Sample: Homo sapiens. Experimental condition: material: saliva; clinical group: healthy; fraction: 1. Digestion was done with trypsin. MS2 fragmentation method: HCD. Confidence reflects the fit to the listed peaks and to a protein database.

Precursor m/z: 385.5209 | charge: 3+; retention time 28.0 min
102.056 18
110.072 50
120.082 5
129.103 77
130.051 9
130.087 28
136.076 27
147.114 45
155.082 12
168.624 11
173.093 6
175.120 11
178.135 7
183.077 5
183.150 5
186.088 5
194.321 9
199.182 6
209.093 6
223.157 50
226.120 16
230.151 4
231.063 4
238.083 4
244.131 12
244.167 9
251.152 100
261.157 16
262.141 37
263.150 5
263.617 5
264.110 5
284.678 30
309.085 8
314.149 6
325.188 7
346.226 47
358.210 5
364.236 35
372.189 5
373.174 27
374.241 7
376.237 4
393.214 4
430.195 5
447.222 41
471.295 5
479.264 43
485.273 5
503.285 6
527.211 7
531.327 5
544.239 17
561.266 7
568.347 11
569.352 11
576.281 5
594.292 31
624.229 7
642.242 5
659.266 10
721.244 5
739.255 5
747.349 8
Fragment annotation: {"Imm-H": 110.072, "y1-18": 129.103, "y1-17": 130.087, "y1": 147.114, "int GQ": 186.088, "a2": 223.157, "int DD": 231.063, "y2-18": 244.131, "b2": 251.152, "y2": 262.141, "b3-18": 346.226, "b3": 364.236, "y3-18": 372.189, "y3-17": 373.174, "y4-17": 430.195, "y4": 447.222, "b4": 479.264, "y5-17": 544.239, "y5": 561.266, "b5-18": 576.281, "b5": 594.292, "y6-17": 659.266, "b7-18": 747.349}
Call: HLLDDNGQDK (firm)
PTMs: none
Molecular formula: C47H75N15O19
Precursor mass error: +3.9 ppm
Protein: Calpastatin (CAST, P20810)
Taxon: Homo sapiens
Order not shown by the fragments: H1-L2, G7-Q8